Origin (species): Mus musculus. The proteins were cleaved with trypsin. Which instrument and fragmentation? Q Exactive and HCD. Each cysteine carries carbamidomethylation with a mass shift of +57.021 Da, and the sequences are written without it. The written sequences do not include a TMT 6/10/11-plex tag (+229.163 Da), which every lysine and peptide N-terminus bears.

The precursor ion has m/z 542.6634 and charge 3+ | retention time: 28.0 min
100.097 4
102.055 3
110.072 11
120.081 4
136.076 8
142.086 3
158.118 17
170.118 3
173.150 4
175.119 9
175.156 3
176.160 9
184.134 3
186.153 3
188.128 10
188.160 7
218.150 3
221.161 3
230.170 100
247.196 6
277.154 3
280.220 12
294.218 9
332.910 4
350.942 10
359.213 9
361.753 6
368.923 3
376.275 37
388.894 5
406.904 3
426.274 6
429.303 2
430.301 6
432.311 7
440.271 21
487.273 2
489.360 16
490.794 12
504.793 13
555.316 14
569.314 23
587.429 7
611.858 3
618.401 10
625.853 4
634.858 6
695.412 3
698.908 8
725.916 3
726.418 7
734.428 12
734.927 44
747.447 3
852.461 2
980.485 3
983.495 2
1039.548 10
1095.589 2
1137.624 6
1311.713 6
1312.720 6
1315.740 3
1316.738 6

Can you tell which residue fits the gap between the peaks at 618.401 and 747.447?
The spacing comes out at 129.046. That corresponds to glutamate (E), residue mass 129.043.

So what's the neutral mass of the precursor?
Computed: 1624.968 Da. Method: (m/z − 1.00728) × 3.

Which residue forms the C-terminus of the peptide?
Residue: lysine (K).

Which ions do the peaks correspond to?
{"immonium E": 102.055, "immonium Y": 136.076, "intact tag": 230.170, "b1++": 294.218, "y1+": 376.275, "b3++": 440.271, "y2+": 489.360, "b4++": 504.793, "b5++": 569.314, "b1+": 587.429, "y3+": 618.401, "b6++": 625.853, "y4+": 747.447, "y6+": 1039.548, "b5+": 1137.624}

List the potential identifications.
KYEEEIK (95%)

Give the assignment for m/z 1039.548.
The m/z 1039.548 peak is y6+, meaning the last 6 residues (YEEEIK), charge 1+.